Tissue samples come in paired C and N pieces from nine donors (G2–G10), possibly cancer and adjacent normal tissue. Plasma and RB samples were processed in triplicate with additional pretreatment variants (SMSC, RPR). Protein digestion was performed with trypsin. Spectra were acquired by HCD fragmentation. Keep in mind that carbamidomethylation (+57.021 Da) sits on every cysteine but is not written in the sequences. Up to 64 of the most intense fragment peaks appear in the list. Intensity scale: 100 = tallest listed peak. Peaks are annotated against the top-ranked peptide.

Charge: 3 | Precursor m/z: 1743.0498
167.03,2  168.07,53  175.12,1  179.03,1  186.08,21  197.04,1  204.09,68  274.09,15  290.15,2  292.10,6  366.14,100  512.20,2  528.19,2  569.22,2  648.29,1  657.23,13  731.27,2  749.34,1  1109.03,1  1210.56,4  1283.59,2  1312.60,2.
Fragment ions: none
Peptide candidates: unknown
Neutral mass: 5226.128 Da